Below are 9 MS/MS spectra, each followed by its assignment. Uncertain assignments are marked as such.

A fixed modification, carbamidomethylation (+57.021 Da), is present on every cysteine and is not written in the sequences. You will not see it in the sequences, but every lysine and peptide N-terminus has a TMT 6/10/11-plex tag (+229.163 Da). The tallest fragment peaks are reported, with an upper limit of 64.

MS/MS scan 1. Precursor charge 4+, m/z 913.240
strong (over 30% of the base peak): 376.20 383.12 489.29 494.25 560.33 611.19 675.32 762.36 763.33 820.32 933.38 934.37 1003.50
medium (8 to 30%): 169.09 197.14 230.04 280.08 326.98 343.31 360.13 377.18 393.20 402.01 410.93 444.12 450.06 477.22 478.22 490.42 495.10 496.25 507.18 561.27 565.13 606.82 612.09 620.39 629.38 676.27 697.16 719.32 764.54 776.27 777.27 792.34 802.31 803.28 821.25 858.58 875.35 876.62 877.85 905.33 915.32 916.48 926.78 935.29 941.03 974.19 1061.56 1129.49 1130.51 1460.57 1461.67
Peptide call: not identified

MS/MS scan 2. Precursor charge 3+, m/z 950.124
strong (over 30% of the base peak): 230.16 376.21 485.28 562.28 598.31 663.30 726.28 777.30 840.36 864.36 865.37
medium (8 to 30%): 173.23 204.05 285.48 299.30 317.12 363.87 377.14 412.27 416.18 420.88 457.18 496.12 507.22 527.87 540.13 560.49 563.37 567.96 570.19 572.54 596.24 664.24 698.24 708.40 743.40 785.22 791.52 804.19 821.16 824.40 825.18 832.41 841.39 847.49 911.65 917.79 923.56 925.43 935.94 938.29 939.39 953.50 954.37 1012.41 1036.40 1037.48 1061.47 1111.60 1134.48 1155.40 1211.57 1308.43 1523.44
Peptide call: SVS[Phospho]IQNITGVGNDENM[Oxidation]SNTWK
Estimated probability: 95%
Mods: phosphorylation on S3 and oxidation on M16 | Stretches of unproven order: S3-Q5, I7-M16
Fragment annotation:
376.21 y1
562.28 y2
598.31 b4-H3PO4
663.30 y3
864.36 y5
840.36 b6-H3PO4
485.28 b3-H3PO4
777.30 y4
726.28 b5-H3PO4
865.37 y5 isotope
917.79 precursor-H3PO4+++
938.29 b6
953.50 b7-H3PO4
664.24 y3 isotope
824.40 b5
939.39 b6 isotope
563.37 y2 isotope
841.39 b6-H3PO4 isotope
416.18 b2
954.37 b7-H3PO4 isotope
1111.60 b9-H3PO4
377.14 y1 isotope
317.12 b1
1134.48 b8-H2O
1036.40 b17++

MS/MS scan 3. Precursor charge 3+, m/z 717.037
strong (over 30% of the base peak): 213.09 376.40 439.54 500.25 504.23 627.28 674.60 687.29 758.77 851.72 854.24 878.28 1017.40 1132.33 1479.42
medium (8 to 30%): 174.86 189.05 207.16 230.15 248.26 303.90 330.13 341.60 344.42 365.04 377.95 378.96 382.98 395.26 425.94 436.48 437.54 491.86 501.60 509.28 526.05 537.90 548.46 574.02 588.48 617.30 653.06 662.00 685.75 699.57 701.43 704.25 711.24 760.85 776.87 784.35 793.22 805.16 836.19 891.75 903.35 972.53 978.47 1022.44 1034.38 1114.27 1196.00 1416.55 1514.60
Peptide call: no confident match

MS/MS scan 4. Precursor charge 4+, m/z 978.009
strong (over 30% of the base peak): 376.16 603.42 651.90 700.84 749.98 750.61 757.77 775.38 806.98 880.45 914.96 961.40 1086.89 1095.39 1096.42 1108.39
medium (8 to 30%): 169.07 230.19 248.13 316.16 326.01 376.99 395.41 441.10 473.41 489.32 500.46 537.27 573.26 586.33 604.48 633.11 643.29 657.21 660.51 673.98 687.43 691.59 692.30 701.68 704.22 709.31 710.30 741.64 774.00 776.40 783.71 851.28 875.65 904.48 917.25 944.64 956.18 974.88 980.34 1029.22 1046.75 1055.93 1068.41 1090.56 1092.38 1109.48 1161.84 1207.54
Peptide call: KSS[Phospho]TGSISNVLFSTQDPVEDAVFGEATNLK
Estimated probability: 30%
Alternatives: KS[Phospho]STGSISNVLFSTQDPVEDAVFGEATNLK, probability 25%; KSSTGS[Phospho]ISNVLFSTQDPVEDAVFGEATNLK, probability 20%; KSSTGSIS[Phospho]NVLFSTQDPVEDAVFGEATNLK, probability 15%
These differ only in where the modification sits.
Fragment annotation under the best match:
806.98 b11++
961.40 y7
376.16 y1
1096.42 b16++
651.90 b9-H3PO4++
700.84 b9++
750.61 b10++
880.45 b12++
775.38 y5
603.42 y3
1108.39 y8
757.77 b11-H3PO4++
586.33 y3-NH3
1090.56 y8-H2O
1207.54 y9
904.48 y6
687.43 y4-NH3
917.25 y15++
704.22 y4
376.99 y1 isotope
489.32 y2
776.40 y5 isotope
1109.48 y8 isotope
500.46 b5++
1068.41 b6-H2O

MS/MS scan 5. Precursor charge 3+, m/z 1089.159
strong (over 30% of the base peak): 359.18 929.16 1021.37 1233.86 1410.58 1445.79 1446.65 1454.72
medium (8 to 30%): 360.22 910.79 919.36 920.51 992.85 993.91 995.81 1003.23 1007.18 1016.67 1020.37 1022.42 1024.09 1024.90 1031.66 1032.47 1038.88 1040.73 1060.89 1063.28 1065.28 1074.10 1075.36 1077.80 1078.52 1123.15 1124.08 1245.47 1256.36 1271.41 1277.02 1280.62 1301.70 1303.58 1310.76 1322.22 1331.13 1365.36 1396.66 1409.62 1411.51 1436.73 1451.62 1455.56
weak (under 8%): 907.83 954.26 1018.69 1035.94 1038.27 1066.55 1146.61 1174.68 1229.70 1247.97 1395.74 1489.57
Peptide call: none found

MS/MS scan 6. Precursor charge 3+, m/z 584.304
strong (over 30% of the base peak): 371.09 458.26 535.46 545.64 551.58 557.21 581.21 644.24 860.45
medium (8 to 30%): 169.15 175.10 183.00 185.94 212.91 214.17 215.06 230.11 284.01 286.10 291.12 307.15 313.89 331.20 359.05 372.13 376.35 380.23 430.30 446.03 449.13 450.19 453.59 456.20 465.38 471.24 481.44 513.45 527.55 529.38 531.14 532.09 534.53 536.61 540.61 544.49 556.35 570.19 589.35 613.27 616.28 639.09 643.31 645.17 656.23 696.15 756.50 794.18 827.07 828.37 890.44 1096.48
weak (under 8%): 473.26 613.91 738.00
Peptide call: EVVSFS[Phospho]PDPLPVR
Estimated probability: 90%
Alternatives: EVVS[Phospho]FSPDPLPVR, probability 10%
These differ only in where the modification sits.
Mods: phosphorylation on S6 | Stretches of unproven order: F5-D8, P9-L10, P11-V12
Fragment annotation under the best match:
581.21 y5
551.58 precursor-H3PO4+++
557.21 b3
458.26 b2
644.24 b4
371.09 y3
860.45 b6-H3PO4
291.12 y5++
645.17 b4 isotope
175.10 y1
1096.48 y10-H3PO4
359.05 b1
616.28 a4

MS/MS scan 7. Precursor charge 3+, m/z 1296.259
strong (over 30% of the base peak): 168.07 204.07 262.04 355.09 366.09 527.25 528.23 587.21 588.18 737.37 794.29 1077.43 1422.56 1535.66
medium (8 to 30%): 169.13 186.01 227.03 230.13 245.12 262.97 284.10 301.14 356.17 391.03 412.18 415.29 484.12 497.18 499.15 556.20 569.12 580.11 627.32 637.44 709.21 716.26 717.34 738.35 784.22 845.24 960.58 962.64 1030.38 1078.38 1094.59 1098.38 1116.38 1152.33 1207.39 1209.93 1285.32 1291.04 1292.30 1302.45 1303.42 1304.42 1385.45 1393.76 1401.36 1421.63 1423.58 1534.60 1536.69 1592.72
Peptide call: APEPLGPADQSELGPEQLEAEVGESS[Phospho]DEEPVESR
Estimated probability: 60%
Alternatives: APEPLGPADQSELGPEQLEAEVGES[Phospho]SDEEPVESR, probability 40%
These differ only in where the modification sits.
Fragment annotation under the best match:
587.21 y5
527.25 b3
737.37 b5
1077.43 b9
794.29 b6
262.04 y2
588.18 y5 isotope
301.14 b1
738.35 b5 isotope
1302.45 y12-H3PO4
1116.38 y10-H3PO4
391.03 y3
1078.38 b9 isotope
1534.60 b13
1421.63 b12
716.26 y6
845.24 y7
1094.59 b19++
1030.38 b18++
499.15 a3

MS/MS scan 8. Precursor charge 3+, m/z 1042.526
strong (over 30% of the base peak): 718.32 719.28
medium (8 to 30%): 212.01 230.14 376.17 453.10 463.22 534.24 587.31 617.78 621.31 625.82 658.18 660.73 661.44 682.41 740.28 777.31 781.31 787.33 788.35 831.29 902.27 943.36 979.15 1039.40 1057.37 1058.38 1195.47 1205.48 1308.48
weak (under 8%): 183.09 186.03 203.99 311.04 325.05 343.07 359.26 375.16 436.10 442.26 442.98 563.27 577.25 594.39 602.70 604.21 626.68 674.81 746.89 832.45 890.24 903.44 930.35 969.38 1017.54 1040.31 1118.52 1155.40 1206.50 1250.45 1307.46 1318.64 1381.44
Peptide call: LEDAES[Phospho]SNPNLQSLLSTDALPSASK
Estimated probability: 55%
Alternatives: LEDAESS[Phospho]NPNLQSLLSTDALPSASK, probability 40%
These differ only in where the modification sits.
Fragment annotation under the best match:
718.32 y5
719.28 y5 isotope
787.33 b5
1057.37 b8-H3PO4
587.31 b3
1058.38 b8-H3PO4 isotope
376.17 y1
463.22 y2
621.31 y4
534.24 y3
831.29 y6
788.35 b5 isotope
1195.47 b20-H2O++
740.28 b11++
1205.48 y10
943.36 b7-H3PO4
658.18 b4
1118.52 y9
1318.64 y11
1206.50 y10 isotope
311.04 y4++
1017.54 y8
832.45 y6 isotope
1155.40 b8
343.07 b1
604.21 y4-NH3

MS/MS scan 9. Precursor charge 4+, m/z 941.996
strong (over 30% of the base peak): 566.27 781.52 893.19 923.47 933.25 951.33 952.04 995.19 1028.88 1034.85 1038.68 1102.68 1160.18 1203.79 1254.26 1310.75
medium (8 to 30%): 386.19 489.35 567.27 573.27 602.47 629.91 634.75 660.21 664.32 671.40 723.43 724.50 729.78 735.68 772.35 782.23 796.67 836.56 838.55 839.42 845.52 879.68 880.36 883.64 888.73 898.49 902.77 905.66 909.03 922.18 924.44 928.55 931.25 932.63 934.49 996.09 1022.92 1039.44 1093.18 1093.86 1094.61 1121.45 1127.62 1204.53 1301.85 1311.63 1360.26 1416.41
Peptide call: RPTPAT[Phospho]LVLTSDQSSPEIDEDRIPNPHLK
Estimated probability: 40%
Alternatives: RPT[Phospho]PATLVLTSDQSSPEIDEDRIPNPHLK, probability 35%; RPTPATLVLTS[Phospho]DQSSPEIDEDRIPNPHLK, probability 15%; RPTPATLVLT[Phospho]SDQSSPEIDEDRIPNPHLK, probability 5%
These differ only in where the modification sits.
Fragment annotation under the best match:
566.27 b3-H2O
1028.88 y25+++ or y26-H3PO4+++
1254.26 y20++
995.19 y15++
1038.68 y16++
1203.79 y8 or y19++
951.33 y14++
1160.18 y18++
1310.75 y21++ or b22-H3PO4++
923.47 b15-H2O++
1102.68 y17++
781.52 b12++
845.52 b13++
1127.62 b8-H2O or y28+++
602.47 y8++
836.56 y20+++ or b13-H2O++
567.27 b3-H2O isotope
723.43 y4
932.63 b15++
629.91 b9++
386.19 b1
1416.41 b23++
1093.18 b18-H2O++ or b27+++
489.35 y2
1301.85 y21-H2O++ or y9-NH3
796.67 b13-H3PO4++
838.55 y12++
573.27 b8++
883.64 b15-H3PO4++

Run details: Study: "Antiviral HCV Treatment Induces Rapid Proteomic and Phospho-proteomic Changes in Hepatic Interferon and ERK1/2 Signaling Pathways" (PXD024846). The biological source of the sample is Homo sapiens. The experiment used Orbitrap Fusion as its mass spectrometer. Fragment m/z values are accurate only to about 0.5.